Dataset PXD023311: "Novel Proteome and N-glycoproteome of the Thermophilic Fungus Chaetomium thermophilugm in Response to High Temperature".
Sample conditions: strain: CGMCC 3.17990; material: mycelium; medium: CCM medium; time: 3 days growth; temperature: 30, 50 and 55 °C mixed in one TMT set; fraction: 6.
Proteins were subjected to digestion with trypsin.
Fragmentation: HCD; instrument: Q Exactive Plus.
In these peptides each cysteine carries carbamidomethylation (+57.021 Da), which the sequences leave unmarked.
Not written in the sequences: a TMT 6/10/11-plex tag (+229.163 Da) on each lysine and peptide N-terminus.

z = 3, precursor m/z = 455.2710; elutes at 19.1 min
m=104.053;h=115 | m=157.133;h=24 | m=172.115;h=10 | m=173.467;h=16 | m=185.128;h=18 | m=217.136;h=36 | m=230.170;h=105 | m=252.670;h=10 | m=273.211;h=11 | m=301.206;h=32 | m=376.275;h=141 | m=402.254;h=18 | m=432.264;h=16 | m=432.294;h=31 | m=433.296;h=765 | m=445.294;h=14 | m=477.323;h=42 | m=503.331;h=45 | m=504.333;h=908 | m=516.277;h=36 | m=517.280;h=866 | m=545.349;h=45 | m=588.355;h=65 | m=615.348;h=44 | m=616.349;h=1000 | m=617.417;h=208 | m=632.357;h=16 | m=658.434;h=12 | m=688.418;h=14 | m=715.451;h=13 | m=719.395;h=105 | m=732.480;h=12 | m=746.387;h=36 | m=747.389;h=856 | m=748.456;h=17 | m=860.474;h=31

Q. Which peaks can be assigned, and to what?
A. [(616.349, "b4"), (504.333, "y3"), (517.280, "b3"), (747.389, "b5"), (433.296, "y2"), (617.417, "y4"), (376.275, "y1"), (104.053, "imm. M"), (719.395, "a5"), (230.170, "cleaved tag"), (588.355, "a4"), (301.206, "b1"), (860.474, "b6"), (157.133, "internal IA-28"), (402.254, "b2"), (185.128, "internal IA"), (748.456, "y5"), (273.211, "a1"), (252.670, "y3(2+)")]

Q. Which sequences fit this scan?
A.
#1 ATDVMIAGK (99%)

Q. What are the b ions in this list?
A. b1, b2, b3, b4, b5 and b6.